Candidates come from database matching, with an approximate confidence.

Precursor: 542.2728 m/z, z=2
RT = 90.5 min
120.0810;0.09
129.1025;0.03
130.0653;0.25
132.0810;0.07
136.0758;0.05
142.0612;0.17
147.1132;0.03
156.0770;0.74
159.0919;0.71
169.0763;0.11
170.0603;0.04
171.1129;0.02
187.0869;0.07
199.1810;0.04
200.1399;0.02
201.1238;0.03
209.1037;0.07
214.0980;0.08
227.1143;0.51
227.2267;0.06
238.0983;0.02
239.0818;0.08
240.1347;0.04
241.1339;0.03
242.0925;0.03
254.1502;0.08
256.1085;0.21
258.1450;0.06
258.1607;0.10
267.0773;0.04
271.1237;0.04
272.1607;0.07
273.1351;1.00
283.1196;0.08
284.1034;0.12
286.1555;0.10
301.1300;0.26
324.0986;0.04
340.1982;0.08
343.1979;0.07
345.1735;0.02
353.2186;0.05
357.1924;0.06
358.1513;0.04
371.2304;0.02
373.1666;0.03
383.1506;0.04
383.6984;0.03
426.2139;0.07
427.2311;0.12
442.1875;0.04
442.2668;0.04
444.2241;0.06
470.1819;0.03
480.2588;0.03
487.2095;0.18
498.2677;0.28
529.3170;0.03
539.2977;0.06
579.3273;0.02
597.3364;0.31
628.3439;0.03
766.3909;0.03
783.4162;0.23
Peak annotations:
m/z 156.0770: y1
m/z 227.1143: y2
m/z 340.1982: y3
m/z 427.2311: y4
m/z 498.2677: y5
m/z 597.3364: y6
m/z 783.4162: y7
m/z 301.1300: b2
m/z 487.2095: b3
m/z 209.1037: y2-18
m/z 480.2588: y5-18
m/z 579.3273: y6-18
m/z 283.1196: b2-18
m/z 284.1034: b2-17
m/z 470.1819: b3-17
m/z 273.1351: a2
m/z 171.1129: int(VA)
m/z 201.1238: int(SI)
m/z 240.1347: int(VAS-18)
m/z 254.1502: int(ASI-18)
m/z 258.1450: int(VAS)
m/z 258.1607: int(WV-28)
m/z 272.1607: int(ASI)
m/z 286.1555: int(WV)
m/z 343.1979: int(ASIA)
m/z 345.1735: int(WW-28)
m/z 357.1924: int(WVA)
m/z 371.2304: int(VASI)
m/z 373.1666: int(WW)
m/z 444.2241: int(WVAS)
m/z 159.0919: imm. W
Rank 1: NWWVASIAH
Assignment confidence: 99%
Lower-ranked matches: none found
Mods: none; Chemical formula: C52H70N14O12; Calculated mass: 1082.5298 Da; Error: +1.2 ppm; Bonds covered: 7 of 8; Taxon: Danio rerio; Neutral mass: 1082.531 Da; Residues whose order the peaks leave open: N1-W2

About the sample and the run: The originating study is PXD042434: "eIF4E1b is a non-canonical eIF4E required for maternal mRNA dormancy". The sample material stems from Danio rerio. enzyme=trypsin. Fragmentation mode: HCD.